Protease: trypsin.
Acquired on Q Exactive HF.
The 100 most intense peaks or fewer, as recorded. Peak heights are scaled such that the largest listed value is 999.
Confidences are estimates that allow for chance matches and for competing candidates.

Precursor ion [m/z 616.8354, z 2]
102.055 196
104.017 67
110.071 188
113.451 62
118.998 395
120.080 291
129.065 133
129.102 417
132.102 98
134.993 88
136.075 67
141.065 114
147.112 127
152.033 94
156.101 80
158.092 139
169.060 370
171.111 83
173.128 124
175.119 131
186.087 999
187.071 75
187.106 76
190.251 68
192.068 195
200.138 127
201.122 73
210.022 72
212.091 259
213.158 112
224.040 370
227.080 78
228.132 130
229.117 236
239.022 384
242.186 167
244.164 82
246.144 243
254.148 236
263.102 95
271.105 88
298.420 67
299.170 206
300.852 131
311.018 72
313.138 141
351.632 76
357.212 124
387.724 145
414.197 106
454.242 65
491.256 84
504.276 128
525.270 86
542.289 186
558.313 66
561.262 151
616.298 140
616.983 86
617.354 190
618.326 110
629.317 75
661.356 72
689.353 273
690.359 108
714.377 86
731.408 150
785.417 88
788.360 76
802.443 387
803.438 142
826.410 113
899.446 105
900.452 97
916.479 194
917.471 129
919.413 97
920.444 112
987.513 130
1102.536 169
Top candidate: GQLKDFLNANL
Match probability: 0.99
PTMs: none
Chemical formula: C55H89N15O17
Calculated mass: 1231.6561 Da
Intensity explained: 39%
Cleavages seen: 8 of 10
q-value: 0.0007
Measured neutral mass: 1231.656 Da
Order not fixed by the main ion series: G1-Q2, K4-D5
Peak assignments: y1 at 132.102, y2 at 246.144, b2 at 186.087, b3 at 299.170, b5 at 542.289, b6 at 689.353, b7 at 802.443, b8 at 916.479, b9 at 987.513, y2-H2O at 228.132, y2-NH3 at 229.117, y4-NH3 at 414.197, y8-NH3 at 917.471, b2-NH3 at 169.060, b5-NH3 at 525.270, b7-NH3 at 785.417, b8-NH3 at 899.446, a2 at 158.092, int LKD at 357.212, int LKDF at 504.276, imm(F) at 120.080, b6 isotope at 690.359, b8-NH3 isotope at 900.452